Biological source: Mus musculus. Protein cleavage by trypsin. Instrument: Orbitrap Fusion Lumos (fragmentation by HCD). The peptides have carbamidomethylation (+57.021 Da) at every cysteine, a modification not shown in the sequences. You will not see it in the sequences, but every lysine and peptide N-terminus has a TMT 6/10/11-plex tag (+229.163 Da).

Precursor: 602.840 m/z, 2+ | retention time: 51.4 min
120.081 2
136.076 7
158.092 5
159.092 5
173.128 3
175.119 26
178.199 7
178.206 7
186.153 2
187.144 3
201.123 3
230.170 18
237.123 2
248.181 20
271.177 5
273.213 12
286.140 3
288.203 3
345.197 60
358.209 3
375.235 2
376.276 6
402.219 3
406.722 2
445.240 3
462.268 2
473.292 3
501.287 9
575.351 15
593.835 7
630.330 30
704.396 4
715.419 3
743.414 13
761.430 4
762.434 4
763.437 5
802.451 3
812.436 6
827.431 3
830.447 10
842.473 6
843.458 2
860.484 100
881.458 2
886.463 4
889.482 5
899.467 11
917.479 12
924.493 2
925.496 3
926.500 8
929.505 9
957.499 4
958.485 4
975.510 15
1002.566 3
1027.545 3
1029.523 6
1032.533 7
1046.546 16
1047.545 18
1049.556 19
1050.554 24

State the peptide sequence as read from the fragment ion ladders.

Precursor record: m/z 602.840 | charge 2+ | neutral mass 1203.665 Da.

y ions in order from the C-terminus, measured from water plus a proton (19.018):
y1 175.119: +156.101 = R
y2 288.203: +113.084 = L/I
y3 375.235: +87.032 = S
y4 462.268: +87.033 = S
y5 575.351: +113.083 = L/I
y6 704.396: +129.045 = E
y 860.484: +156.088 = a gap, perhaps R, or G + V
Beyond the last y ion, up to the whole peptide (MH+): 344.19 = a mass that would fit D, after taking off the terminal +229.16

Reading the b ions from the N-terminus, with a proton (1.007) as the start:
b1 345.197: +344.190 = a mass that would fit D, after taking off the terminal +229.16
b2 402.219: +57.022 = G
b3 501.287: +99.068 = V
b4 630.330: +129.043 = E
b5 743.414: +113.084 = L/I
b6 830.447: +87.033 = S
b7 917.479: +87.032 = S
What remains between the final b ion and the whole peptide (MH+, less water)? 269.18 = a gap, perhaps L/I + R

Partial sequence: [gap 344.190]GVELSSLR. Read L as L or I.

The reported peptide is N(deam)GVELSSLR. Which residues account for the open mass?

- (tmt)-N(deam): calculated 344.190, observed 344.190
Whole peptide: calculated 1203.666 Da, measured 1203.665.

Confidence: secure, 99%
Assignments: 175.119 y1+, 288.203 y2+, 375.235 y3+, 462.268 y4+, 575.351 y5+, 704.396 y6+, 860.484 y8+, 345.197 b1+, 402.219 b2+, 501.287 b3+, 630.330 b4+, 743.414 b5+, 830.447 b6+, 917.479 b7+, 158.092 y1-NH3+, 271.177 y2-NH3+, 358.209 y3-NH3+, 445.240 y4-NH3+, 842.473 y8-H2O+, 843.458 y8-NH3+, 812.436 b6-H2O+, 899.467 b7-H2O+, 473.292 a3+, 715.419 a5+, 802.451 a6+, 889.482 a7+, 593.835 parent-H2O++, 173.128 int(LS-CO), 201.123 int(LS), 286.140 int(GVE), 230.170 tag ion